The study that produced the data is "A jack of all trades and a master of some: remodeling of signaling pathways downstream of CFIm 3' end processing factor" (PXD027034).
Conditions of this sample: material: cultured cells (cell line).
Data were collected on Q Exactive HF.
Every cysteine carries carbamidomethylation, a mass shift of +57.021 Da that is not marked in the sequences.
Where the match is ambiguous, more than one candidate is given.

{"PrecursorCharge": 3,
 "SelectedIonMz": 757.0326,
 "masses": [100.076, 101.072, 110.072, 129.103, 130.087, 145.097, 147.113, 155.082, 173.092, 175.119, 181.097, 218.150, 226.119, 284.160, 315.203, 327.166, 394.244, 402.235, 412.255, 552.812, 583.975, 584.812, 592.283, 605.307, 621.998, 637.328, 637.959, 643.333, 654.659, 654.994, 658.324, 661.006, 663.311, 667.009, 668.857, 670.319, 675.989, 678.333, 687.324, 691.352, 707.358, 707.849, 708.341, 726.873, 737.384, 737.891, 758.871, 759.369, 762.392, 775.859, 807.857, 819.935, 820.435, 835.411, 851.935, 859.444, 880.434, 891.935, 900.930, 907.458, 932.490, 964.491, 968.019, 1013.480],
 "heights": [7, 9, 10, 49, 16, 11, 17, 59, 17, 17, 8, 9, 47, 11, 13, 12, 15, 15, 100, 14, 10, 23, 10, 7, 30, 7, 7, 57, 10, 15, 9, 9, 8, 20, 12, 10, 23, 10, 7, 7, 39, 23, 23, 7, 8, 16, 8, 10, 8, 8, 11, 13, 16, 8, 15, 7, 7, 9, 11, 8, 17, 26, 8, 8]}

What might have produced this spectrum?
ATAPQTQHVS(ph)PM(ox)RQVEPPAK
Probability correct: 99%

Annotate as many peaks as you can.
- 147.11: y1
- 218.15: y2
- 315.20: y3
- 412.26: y4
- 584.81: y10++
- 900.93: y15++
- 1013.48: y17++
- 675.99: y17+++
- 173.09: b2
- 835.41: b8
- 129.10: y1-H2O
- 130.09: y1-NH3
- 394.24: y4-H2O
- 552.81: y10-CH4SO++
- 668.86: y12-H3PO4++
- 737.38: y13-H3PO4++
- 851.94: y15-H3PO4++
- 964.49: y17-H3PO4++
- 155.08: b2-H2O
- 226.12: b3-H2O
- 880.43: b16-H3PO4++
- 145.10: a2
- 327.17: int(PQT)
- 592.28: int(PQTQH)
- 691.35: int(PQTQHV)
- 101.07: immonium Q
- 110.07: immonium H